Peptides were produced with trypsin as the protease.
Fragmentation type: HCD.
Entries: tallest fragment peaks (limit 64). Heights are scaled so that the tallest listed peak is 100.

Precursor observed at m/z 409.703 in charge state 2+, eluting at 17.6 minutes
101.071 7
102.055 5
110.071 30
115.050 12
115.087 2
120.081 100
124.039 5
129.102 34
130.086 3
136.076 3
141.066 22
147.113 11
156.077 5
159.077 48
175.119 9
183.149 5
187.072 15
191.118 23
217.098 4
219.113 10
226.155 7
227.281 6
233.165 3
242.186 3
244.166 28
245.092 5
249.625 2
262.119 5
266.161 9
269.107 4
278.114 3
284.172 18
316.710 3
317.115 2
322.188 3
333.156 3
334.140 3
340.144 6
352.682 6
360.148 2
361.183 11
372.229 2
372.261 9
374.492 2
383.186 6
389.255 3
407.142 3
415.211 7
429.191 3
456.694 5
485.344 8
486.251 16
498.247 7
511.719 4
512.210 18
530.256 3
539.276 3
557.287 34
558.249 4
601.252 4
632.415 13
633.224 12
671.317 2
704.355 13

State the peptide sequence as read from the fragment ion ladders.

At charge 2+, a precursor m/z of 409.703 gives a neutral mass of 817.391 Da.

Reading from the C-terminal end, the y series starts at water plus a proton (19.018):
y1 147.113: +128.095 = K
y2 284.172: +137.059 = H
y3 415.211: +131.039 = M
y4 486.251: +71.040 = A
y5 557.287: +71.036 = A
y6 704.355: +147.068 = F
From the end of the y ladder to the whole peptide (MH+): 114.04 = a gap consistent with N, or G + G

b ions in order from the N-terminus, measured from a proton (1.007):
b? 115.050: +114.043 = a gap consistent with N, or G + G
b? 262.119: +147.069 = F
b? 333.156: +71.037 = A

That gives [gap 114.043]FAAMHK; these steps do not settle the rest.

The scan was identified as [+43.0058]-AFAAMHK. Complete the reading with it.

[+43.0058]-A weighs 114.043, for the gap of 114.043.
Its calculated mass is 817.390 Da, and the precursor gives 817.391.

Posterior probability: 85%
What each peak is: 110.071 imm H, 115.050 b(1), 120.081 imm F, 129.102 y(1)-18, 130.086 y(1)-17, 147.113 y(1), 262.119 b(2), 266.161 y(2)-18, 284.172 y(2), 333.156 b(3), 340.144 internal AMH, 352.682 y(6)(2+), 415.211 y(3), 486.251 y(4), 557.287 y(5), 704.355 y(6)